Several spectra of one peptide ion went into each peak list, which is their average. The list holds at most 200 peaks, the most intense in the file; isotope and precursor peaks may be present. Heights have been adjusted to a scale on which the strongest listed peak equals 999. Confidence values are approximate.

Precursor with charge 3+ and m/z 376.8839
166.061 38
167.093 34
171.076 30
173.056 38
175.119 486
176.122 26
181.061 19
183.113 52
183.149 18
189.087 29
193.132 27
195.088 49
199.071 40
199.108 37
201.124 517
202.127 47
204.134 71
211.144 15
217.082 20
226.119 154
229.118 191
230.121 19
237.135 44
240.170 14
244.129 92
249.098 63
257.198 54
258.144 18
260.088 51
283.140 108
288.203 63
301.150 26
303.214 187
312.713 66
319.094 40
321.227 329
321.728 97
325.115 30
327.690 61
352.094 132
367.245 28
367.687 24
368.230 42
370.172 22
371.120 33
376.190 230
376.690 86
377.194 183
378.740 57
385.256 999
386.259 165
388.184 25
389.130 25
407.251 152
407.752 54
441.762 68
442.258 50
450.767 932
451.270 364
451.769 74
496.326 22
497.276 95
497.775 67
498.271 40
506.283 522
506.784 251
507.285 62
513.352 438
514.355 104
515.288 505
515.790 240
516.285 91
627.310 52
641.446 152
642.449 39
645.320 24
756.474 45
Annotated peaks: [(175.119, "y(1)"), (288.203, "y(2)"), (385.256, "y(3)"), (193.132, "y(3)^2"), (513.352, "y(4)"), (641.446, "y(5)"), (321.227, "y(5)^2"), (756.474, "y(6)"), (378.740, "y(6)^2"), (407.251, "y(7)^2"), (450.767, "y(8)^2"), (515.288, "y(9)^2"), (229.118, "b(2)"), (367.245, "y(3)-18"), (368.230, "y(3)-17"), (496.326, "y(4)-17"), (312.713, "y(5)-17^2"), (441.762, "y(8)-18^2"), (442.258, "y(8)-17^2"), (506.283, "y(9)-18^2"), (201.124, "a(2)"), (173.056, "int. GD"), (183.149, "int. PL-28"), (189.087, "int. ES-28"), (199.071, "int. ES-18"), (211.144, "int. PL"), (217.082, "int. ES"), (244.129, "int. DK"), (257.198, "int. KK"), (260.088, "int. SGD"), (301.150, "int. GDK"), (388.184, "int. SGDK"), (389.130, "int. ESGD"), (176.122, "y(1) 13C"), (202.127, "a(2) 13C"), (230.121, "b(2) 13C"), (321.728, "y(5)^2 13C"), (386.259, "y(3) 13C"), (407.752, "y(7)^2 13C"), (451.270, "y(8)^2 13C"), (451.769, "y(8)^2 13C2"), (506.784, "y(9)-18^2 13C"), (507.285, "y(9)-18^2 13C2"), (514.355, "y(4) 13C"), (515.790, "y(9)^2 13C"), (516.285, "y(9)^2 13C2"), (642.449, "y(5) 13C")]
Likeliest peptide: VESGDKKPLR
Certainty: 99%
Formula: C48H85N15O16
Share of listed intensity explained: 79%
Bonds covered: 9 of 9
Species: Escherichia coli
Order not fixed by the main ion series: none

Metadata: Biological source: Escherichia coli. Fragmentation used: HCD.